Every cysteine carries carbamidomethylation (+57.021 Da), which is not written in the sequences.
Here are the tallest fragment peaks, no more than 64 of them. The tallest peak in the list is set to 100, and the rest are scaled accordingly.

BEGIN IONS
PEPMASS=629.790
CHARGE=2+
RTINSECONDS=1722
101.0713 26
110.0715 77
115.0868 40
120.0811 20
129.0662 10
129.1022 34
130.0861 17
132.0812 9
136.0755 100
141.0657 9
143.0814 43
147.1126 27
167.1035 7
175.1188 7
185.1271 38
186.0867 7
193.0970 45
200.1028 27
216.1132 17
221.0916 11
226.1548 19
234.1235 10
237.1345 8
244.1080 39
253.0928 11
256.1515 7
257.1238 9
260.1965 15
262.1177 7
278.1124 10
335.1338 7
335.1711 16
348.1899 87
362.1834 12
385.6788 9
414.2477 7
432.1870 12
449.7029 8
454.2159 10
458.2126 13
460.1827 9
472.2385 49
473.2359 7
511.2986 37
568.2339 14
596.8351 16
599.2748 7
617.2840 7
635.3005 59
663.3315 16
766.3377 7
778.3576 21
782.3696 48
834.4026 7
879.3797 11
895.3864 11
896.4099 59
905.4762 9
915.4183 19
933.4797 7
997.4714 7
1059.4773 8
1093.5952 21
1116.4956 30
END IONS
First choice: AAGYNFYGTER[+10.0083] (prob. 99%)
Modifications: a heavy SILAC label on R11
Explained intensity: 40%
Backbone bonds with an ion: 7 of 10
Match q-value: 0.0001
Taxon: Homo sapiens
Explained peaks:
m/z 185.1271: y1
m/z 472.2385: y4
m/z 635.3005: y5
m/z 782.3696: y6
m/z 896.4099: y7
m/z 1059.4773: y8
m/z 1116.4956: y9
m/z 143.0814: b2
m/z 200.1028: b3
m/z 879.3797: y7-NH3
m/z 460.1827: b5-NH3
m/z 115.0868: a2
m/z 335.1338: internal-GYN
m/z 120.0811: Imm-F
m/z 136.0755: Imm-Y

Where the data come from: Material from Homo sapiens was analysed. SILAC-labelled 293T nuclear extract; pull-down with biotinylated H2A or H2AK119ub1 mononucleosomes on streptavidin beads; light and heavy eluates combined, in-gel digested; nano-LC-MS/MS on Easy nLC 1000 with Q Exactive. Sample details: strain: HEK293T; material: nuclear extract pull-down; extract: mononucleosome pull-down, in-gel digest; bait: H2AK119ub1 mononucleosome and unmodified H2A mononucleosome mixed. Proteolysis: trypsin. Mass spectrometer Q Exactive, fragmentation HCD.